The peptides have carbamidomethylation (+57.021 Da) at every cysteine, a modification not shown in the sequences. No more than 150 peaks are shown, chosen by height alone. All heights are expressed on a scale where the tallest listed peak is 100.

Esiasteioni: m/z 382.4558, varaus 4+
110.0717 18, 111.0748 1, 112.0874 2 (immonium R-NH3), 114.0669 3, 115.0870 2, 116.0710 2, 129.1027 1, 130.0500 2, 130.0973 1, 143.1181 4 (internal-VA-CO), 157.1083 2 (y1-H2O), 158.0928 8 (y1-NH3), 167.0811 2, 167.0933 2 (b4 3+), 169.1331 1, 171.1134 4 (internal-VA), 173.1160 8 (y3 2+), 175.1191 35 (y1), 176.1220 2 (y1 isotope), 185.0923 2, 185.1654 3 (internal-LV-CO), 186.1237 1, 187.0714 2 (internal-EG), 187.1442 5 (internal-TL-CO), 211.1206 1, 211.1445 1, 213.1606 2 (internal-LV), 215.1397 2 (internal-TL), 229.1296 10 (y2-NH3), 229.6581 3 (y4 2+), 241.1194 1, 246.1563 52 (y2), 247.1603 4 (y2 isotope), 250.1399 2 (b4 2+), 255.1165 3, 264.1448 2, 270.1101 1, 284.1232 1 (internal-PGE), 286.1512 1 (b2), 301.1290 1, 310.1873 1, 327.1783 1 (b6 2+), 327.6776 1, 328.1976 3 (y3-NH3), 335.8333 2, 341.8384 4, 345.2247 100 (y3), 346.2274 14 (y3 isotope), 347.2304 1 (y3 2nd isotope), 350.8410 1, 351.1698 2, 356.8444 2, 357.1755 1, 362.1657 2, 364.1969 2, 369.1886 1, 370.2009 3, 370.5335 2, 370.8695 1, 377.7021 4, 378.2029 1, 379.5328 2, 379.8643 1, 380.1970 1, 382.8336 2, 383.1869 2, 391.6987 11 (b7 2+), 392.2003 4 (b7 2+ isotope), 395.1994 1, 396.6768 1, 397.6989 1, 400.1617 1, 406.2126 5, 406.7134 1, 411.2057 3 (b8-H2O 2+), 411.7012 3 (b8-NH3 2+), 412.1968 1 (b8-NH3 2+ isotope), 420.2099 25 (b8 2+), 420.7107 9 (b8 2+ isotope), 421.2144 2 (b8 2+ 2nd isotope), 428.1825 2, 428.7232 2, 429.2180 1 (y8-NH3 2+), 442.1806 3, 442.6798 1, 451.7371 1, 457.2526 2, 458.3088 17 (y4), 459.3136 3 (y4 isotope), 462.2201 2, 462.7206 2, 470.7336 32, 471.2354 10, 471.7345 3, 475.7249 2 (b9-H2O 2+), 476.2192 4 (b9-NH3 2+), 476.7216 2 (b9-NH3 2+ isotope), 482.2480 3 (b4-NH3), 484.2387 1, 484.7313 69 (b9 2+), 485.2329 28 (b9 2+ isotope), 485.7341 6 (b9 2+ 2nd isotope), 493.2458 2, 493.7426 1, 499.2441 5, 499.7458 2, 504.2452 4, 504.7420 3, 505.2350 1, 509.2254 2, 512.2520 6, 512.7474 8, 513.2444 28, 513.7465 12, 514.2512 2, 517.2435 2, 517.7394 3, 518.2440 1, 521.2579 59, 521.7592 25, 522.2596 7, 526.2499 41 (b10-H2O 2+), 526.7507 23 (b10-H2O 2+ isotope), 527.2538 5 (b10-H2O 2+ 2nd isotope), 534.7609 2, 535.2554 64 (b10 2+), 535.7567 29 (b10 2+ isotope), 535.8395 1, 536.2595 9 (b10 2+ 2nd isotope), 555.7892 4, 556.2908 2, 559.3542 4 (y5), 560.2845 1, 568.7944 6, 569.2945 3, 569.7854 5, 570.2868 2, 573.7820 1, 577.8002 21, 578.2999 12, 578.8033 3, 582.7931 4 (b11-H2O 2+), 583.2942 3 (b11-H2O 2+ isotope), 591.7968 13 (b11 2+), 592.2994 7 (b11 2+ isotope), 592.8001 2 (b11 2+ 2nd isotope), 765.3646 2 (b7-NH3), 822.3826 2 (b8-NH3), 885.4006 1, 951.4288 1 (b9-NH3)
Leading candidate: REGRPGEGETLVAR
Reliability: almost certain
Competing matches: none found
PTMs: none | Monoisotopic mass: 1525.7961 Da | Intensity explained: 64% | Cleavages seen: 10 of 13 | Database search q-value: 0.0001 | Species: Photorhabdus laumondii

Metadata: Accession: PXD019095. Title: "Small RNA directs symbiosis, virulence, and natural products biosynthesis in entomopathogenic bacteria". The sample was prepared from Photorhabdus laumondii. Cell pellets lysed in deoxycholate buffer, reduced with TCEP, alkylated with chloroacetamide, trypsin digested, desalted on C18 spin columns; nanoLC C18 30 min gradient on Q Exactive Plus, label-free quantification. Digestion was done with trypsin.